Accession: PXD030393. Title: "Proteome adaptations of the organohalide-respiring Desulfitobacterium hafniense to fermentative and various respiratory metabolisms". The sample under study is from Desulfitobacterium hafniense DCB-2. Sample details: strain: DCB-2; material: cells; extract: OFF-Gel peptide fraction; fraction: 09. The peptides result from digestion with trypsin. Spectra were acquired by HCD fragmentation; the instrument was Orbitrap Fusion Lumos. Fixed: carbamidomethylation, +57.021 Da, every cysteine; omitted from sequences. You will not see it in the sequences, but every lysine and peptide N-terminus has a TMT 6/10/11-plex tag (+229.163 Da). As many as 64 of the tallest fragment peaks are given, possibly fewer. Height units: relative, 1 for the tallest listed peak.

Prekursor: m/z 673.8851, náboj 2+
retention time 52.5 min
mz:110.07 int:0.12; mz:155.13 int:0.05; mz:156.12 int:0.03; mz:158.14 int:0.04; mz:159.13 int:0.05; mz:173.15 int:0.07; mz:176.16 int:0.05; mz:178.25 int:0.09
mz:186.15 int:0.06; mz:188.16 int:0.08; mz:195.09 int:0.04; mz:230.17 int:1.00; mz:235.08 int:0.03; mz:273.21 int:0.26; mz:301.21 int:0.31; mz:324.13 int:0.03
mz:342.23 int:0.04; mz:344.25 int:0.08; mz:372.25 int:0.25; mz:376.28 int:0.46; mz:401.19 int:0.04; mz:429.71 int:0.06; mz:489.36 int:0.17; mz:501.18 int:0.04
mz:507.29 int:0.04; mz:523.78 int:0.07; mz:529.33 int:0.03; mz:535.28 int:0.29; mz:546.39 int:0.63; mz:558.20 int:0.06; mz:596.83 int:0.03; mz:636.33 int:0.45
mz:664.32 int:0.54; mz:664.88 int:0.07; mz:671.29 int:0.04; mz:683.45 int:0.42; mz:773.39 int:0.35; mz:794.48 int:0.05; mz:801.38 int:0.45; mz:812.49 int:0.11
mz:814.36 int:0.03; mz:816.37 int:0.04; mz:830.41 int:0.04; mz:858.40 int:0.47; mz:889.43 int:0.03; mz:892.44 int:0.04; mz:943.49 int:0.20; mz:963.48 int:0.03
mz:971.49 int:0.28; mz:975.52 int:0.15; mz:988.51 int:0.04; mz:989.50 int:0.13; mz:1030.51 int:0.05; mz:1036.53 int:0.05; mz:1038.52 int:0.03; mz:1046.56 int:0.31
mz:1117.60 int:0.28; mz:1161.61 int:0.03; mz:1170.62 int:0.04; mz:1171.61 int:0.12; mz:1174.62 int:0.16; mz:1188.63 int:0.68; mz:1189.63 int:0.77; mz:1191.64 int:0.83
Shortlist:
  AAM[Dioxidation]EHGLK: high, 90%
Precursor error: +9.4 ppm
Bonds covered: 7 of 7
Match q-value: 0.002
Taxon: Desulfitobacterium hafniense
Annotation: y1 376.28 | y2 489.36 | y3 546.39 | y4 683.45 | y4 2+ 342.23 | y5 812.49 | y6 975.52 | y7 1046.56 | y7 2+ 523.78 | b1 301.21 | b2 372.25 | b3 535.28 | b4 664.32 | b5 801.38 | b5 2+ 401.19 | b6 858.40 | b6 2+ 429.71 | b7 971.49 | y5-H2O 794.48 | a1 273.21 | a2 344.25 | a3 507.29 | a4 636.33 | a5 773.39 | a6 830.41 | a7 943.49 | precursor-H2O 2+ 664.88 | int(HG) 195.09 | int(AM[Dioxidation]) 235.08 | int(EHG) 324.13 | int(AM[Dioxidation]EH) 501.18 | imm H 110.07 | tag ion 230.17